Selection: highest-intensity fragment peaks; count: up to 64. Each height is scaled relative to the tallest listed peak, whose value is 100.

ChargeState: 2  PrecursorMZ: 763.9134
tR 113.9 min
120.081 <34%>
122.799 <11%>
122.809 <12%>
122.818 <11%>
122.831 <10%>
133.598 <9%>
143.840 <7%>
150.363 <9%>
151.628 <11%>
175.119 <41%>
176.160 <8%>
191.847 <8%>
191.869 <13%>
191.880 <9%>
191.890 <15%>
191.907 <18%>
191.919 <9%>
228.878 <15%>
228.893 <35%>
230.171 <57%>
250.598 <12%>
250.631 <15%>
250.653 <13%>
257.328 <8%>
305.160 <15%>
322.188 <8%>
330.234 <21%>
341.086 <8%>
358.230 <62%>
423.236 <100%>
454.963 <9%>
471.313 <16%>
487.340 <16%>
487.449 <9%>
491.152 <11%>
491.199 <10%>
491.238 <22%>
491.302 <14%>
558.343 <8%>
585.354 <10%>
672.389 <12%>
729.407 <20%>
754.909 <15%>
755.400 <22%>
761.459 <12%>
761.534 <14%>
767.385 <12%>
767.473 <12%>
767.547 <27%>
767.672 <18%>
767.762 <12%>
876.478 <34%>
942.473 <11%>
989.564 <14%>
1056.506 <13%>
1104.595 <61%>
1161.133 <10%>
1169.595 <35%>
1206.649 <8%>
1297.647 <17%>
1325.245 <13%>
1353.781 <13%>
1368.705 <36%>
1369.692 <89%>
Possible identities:
1. [+229.1629]-QLNSGFIDTFR | high
Share of listed intensity explained: 48%; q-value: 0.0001; Precursor neutral mass: 1525.812 Da; Residues the ladder does not order: none
Matched peaks: immonium F = 120.081 | y1 = 175.119 | intact tag = 230.171 | y2-NH3 = 305.160 | y2 = 322.188 | a1 = 330.234 | b1 = 358.230 | y3 = 423.236 | b2 = 471.313 | b3 = 585.354 | b4 = 672.389 | b5 = 729.407 | precursor-H2O 2+ = 754.909 | precursor-NH3 2+ = 755.400 | b6 = 876.478 | y8 = 942.473 | b7 = 989.564 | y9 = 1056.506 | b8 = 1104.595 | y10 = 1169.595

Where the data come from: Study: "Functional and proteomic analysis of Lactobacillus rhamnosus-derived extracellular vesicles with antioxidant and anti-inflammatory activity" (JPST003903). Organism: Lacticaseibacillus rhamnosus. Conditions of this sample: strain: BS-Pro-8 (KCTC 15876BP); material: bacterial vesicles (extracellular vesicles and cell-derived vesicles, pooled); method: TMT 6-plex, nano-LC C18, Orbitrap Exploris 480; tmt channels: extracellular vesicles and cell-derived vesicles. The enzyme used for digestion was trypsin. Fragment ions were generated by HCD.